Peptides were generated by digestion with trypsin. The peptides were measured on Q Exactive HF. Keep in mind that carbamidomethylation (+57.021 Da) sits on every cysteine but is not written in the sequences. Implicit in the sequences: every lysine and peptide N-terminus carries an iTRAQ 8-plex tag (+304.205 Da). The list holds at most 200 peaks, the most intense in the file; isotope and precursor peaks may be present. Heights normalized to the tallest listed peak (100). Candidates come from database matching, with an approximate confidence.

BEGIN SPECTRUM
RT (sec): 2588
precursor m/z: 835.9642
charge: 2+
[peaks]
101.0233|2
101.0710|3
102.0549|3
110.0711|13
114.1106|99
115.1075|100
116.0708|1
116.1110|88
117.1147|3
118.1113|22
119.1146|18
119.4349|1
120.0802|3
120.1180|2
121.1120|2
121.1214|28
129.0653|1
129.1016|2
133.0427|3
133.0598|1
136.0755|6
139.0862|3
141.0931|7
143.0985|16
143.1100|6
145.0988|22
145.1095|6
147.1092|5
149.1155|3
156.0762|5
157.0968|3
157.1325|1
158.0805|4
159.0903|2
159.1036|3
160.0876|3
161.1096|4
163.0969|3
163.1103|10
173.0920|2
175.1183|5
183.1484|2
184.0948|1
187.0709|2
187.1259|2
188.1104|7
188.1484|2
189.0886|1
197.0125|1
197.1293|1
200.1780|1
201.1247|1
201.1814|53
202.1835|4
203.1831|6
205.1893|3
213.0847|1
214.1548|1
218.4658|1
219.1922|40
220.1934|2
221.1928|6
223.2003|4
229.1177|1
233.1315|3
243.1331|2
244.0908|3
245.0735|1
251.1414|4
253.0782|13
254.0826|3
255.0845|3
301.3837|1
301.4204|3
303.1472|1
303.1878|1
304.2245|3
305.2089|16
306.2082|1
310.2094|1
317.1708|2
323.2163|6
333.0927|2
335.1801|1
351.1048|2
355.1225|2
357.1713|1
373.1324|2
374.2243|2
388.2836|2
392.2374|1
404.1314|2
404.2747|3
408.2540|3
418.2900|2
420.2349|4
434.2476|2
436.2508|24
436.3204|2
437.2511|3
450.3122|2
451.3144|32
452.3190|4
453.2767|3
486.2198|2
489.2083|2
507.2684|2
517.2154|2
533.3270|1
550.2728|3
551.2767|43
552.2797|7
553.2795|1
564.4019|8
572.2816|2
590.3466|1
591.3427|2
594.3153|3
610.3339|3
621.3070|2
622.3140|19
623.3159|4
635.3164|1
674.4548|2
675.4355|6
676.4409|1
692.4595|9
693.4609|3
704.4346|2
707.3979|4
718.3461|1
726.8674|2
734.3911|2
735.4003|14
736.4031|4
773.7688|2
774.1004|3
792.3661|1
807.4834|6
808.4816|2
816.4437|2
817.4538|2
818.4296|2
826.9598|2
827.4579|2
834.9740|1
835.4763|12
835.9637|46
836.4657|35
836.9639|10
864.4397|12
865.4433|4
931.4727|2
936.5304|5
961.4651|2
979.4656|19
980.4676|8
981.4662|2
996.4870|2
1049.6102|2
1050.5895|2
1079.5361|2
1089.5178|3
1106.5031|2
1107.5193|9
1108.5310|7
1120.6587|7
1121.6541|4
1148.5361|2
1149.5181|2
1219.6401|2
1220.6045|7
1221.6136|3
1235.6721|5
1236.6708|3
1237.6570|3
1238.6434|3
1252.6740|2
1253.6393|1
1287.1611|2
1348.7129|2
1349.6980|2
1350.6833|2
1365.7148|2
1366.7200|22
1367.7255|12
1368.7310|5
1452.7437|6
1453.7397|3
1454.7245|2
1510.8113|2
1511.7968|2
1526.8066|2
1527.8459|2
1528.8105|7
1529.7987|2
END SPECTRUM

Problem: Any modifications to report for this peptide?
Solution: Yes, specifically deamidation on N6.

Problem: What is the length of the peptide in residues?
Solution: 9 residues.

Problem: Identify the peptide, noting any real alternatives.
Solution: MDALEN[+0.9840]QLK, 99%

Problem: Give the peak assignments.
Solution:
101.07: immonium Q
102.05: immonium E
114.11: reporter ion
115.11: reporter ion
116.11: reporter ion
117.11: reporter ion
118.11: reporter ion
119.11: reporter ion
120.12: reporter ion
121.11: reporter ion
121.12: reporter ion
305.21: whole tag
355.12: EN[+0.9840]Q-H2O internal
373.13: EN[+0.9840]Q internal
408.25: a1
436.25: b1
437.25: b1 M+1
451.31: y1
452.32: y1 M+1
486.22: LEN[+0.9840]Q internal
551.28: b2
552.28: b2 M+1
553.28: b2 M+2
564.40: y2
594.32: a3
622.31: b3
623.32: b3 M+1
675.44: y3-NH3
676.44: y3-NH3 M+1
692.46: y3
693.46: y3 M+1
707.40: a4
735.40: b4
736.40: b4 M+1
807.48: y4
808.48: y4 M+1
826.96: parent-H2O++
827.46: parent-H2O++ M+1
835.96: parent++
836.47: parent++ M+1
836.96: parent++ M+2
864.44: b5
865.44: b5 M+1
936.53: y5
961.47: b6-H2O
979.47: b6
980.47: b6 M+1
981.47: b6 M+2
1049.61: y6
1079.54: a7
1089.52: b7-H2O
1107.52: b7
1108.53: b7 M+1
1120.66: y7
1121.65: y7 M+1
1220.60: b8
1221.61: b8 M+1
1235.67: y8
1236.67: y8 M+1

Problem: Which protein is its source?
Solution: Troponin H (C7M84_017087, A0A3R7PA33), residues 220 to 228 (not unique: other genes encoding it, 1).

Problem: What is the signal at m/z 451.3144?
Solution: The ion y1 accounts for m/z 451.3144: the last residue (K), charge 1+.

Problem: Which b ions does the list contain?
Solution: b1, b2, b3, b4, b5, b6, b7 and b8.